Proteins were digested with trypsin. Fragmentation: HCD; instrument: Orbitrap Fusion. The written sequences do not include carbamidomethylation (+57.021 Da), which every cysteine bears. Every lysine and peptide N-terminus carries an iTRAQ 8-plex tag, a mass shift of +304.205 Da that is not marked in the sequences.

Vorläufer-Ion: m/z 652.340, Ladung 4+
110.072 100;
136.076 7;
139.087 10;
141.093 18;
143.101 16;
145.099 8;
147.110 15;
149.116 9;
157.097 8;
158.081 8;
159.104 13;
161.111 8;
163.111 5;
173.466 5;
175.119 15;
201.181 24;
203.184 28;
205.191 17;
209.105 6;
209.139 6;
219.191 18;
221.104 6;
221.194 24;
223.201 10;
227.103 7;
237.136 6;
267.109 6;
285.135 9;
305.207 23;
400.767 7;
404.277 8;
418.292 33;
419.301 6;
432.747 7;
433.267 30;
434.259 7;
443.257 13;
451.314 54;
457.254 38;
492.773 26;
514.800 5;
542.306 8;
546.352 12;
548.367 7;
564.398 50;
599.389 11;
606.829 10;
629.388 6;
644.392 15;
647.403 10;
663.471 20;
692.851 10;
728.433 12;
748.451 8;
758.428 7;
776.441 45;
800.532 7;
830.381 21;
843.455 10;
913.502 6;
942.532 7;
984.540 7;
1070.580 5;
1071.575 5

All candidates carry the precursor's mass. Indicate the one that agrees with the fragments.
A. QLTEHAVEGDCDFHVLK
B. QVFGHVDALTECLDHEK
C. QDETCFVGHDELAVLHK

A
The b and y ion matches total 17 for A, 2 for B and 4 for C.

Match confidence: 0.99
Annotated peaks: 451.31 y1+ +K, 564.40 y2+ +L, 663.47 y3+ +V, 800.53 y4+ +H, 400.77 y4++, 433.27 b1+ +Q, 546.35 b2+ +L, 647.40 b3+ +T, 776.44 b4+ +E, 913.50 b5+ +H, 457.25 b5++, 984.54 b6+ +A, 492.77 b6++, 542.31 b7++ +V, 606.83 b8++ +E, 692.85 b10++ +GD, 830.38 b12++ +CD, 629.39 b3-H2O+, 758.43 b4-H2O+, 748.45 a4+, 209.11 internal-HA, 209.14 internal-HV-CO, 237.14 internal-HV, 267.11 internal-EH, 285.14 internal-FH, 110.07 immonium H